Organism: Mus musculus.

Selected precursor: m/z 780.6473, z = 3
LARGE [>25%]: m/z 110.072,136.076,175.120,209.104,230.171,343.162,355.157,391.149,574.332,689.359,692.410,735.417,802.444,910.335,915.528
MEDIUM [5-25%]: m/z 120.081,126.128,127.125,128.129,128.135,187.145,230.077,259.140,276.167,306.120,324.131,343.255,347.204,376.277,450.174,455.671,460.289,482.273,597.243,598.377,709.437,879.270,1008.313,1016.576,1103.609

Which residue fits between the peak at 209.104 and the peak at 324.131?
The two peaks differ by 115.027; this matches aspartate (D), residue mass 115.027.

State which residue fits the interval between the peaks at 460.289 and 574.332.
Taking the difference yields 114.043, in agreement with asparagine (N), residue mass 114.043.

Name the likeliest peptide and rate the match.
HADGS[+79.9663]FS[+79.9663]DEMSTILDNLATR
Certainty: 98%
Alternatives: none found

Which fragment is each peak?
175.120 y1 +R | 276.167 y2 +T | 347.204 y3 +A | 460.289 y4 +L | 574.332 y5 +N | 689.359 y6 +D | 802.444 y7 +L | 915.528 y8 +I | 1016.576 y9 +T | 1103.609 y10 +S | 209.104 b2 +HA | 324.131 b3 +D | 259.140 y2-NH3 | 306.120 b3-H2O | 450.174 b5-H3PO4 | 597.243 b6-H3PO4 | 879.270 b8-H3PO4 | 1008.313 b9-H3PO4 | 230.077 int DN | 343.162 int LDN | 110.072 H immonium | 120.081 F immonium

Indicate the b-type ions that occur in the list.
b2 and b3.